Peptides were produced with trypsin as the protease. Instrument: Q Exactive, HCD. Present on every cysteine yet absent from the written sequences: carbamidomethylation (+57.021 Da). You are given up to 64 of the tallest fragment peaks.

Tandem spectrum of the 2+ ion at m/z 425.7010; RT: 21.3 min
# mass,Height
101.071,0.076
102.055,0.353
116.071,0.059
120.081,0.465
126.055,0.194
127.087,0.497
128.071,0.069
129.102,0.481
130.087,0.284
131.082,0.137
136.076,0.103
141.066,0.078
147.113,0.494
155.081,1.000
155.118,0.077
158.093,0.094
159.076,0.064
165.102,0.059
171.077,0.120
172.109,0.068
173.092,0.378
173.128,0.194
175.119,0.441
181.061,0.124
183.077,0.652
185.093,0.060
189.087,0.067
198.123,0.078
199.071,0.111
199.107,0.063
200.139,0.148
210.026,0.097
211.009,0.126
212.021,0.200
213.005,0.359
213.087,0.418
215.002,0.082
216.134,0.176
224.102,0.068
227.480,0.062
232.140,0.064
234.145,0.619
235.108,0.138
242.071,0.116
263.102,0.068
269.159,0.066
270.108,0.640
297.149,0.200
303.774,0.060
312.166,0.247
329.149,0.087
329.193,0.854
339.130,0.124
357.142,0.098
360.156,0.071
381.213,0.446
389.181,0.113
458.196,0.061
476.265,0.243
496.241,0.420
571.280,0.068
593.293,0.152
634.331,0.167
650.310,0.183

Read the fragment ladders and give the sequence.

For the precursor at m/z 425.7010 in charge state 2+, the neutral mass is 849.387 Da.

For the y series, read from the C-terminus and start from water plus a proton (19.018):
y1 147.113: +128.095 = K
y2 234.145: +87.032 = S
y3 381.213: +147.068 = F
y4 496.241: +115.028 = D
y5 593.293: +97.052 = P
y6 650.310: +57.017 = G
Between the last y ion and the whole peptide (MH+): 200.08 = a gap that fits A + E (order open)

Reading, N- to C-terminus: <gap 200.08>GPDFSK (unresolved stretches are given as masses).

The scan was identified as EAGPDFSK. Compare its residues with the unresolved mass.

EA weighs 200.080, for the gap of 200.08.
Its calculated mass is 849.387 Da, and the precursor gives 849.387.

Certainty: confident
Peak labels: 147.113 -> y1, 234.145 -> y2, 381.213 -> y3, 496.241 -> y4, 593.293 -> y5, 297.149 -> y5^2, 650.310 -> y6, 129.102 -> y1-H2O, 130.087 -> y1-NH3, 216.134 -> y2-H2O, 183.077 -> b2-H2O, 102.055 -> a1, 173.092 -> a2, 270.108 -> internal GPD, 360.156 -> internal PDF, 120.081 -> immonium F